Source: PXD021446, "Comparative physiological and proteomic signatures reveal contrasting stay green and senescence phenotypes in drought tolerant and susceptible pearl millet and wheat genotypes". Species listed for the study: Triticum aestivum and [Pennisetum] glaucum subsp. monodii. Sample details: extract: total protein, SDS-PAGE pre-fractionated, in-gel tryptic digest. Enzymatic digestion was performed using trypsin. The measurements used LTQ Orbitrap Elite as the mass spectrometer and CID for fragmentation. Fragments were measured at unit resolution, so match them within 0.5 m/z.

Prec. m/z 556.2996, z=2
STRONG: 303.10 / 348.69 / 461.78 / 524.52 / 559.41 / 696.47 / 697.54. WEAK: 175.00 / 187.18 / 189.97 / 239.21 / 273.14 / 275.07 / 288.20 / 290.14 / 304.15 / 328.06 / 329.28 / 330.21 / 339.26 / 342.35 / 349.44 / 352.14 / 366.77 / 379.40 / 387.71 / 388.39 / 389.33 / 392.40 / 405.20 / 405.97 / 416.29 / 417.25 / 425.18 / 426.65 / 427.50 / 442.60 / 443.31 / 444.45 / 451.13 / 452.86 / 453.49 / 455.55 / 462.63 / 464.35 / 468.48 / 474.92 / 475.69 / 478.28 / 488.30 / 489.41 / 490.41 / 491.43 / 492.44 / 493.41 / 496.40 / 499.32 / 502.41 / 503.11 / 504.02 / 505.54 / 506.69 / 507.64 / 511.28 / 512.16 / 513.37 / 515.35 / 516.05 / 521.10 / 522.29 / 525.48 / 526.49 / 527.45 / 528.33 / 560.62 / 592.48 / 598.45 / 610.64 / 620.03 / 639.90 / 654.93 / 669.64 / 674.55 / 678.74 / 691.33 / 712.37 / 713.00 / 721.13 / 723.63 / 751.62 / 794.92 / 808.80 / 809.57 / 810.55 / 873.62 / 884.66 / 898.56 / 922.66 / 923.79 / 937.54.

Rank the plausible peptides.
[Acetyl]-M[Oxidation]LLHGLVDR, 0.99

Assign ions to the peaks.
696.47: y6 | 559.41: y5 | 348.69: y6++ | 461.78: y8++ | 697.54: y6 13C | 303.10: b2 | 189.97: b1 | 922.66: y8 | 809.57: y7 | 502.41: y4 | 416.29: b3 | 810.55: y7 13C | 937.54: b8 | 290.14: y2 | 923.79: y8 13C | 389.33: y3 | 388.39: a3

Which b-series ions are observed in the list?
b1, b2, b3 and b8.

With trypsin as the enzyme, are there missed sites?
Zero missed sites.

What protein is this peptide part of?
Lipoxygenase (CFC21_060313, A0A9R1KFG8, Triticum aestivum), residues 1 to 9 (not unique: other genes encoding it, 4).